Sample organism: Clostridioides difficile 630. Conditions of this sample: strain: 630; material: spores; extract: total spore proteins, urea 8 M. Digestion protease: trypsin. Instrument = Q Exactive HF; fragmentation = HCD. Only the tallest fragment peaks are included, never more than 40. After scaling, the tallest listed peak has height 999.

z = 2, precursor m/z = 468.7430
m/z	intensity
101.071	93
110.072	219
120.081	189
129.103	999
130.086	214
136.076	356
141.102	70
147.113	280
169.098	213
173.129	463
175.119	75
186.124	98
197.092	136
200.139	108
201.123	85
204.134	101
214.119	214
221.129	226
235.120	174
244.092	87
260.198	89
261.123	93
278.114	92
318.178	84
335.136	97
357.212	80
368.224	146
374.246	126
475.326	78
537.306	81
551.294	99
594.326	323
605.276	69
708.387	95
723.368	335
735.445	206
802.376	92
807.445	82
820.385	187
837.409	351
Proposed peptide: VNEGYNIK [very high, 99%]
Modified residues: none
Theoretical neutral mass: 935.4712 Da
Bond coverage: 7 of 7
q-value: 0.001
Protein: Alpha-amylase (CD630_08860, Q18A77)
Protein positions: 33-40
Organism: Clostridioides difficile
Measured neutral mass: 935.471 Da
Order not fixed by the main ion series: none
Peak annotations:
129.103	y1-H2O
136.076	Y immonium
837.409	y7
723.368	y6
594.326	y5
147.113	y1
130.086	y1-NH3
214.119	b2
820.385	y7-NH3
197.092	b2-NH3
374.246	y3
186.124	a2
335.136	int GYN
260.198	y2
537.306	y4
357.212	y3-NH3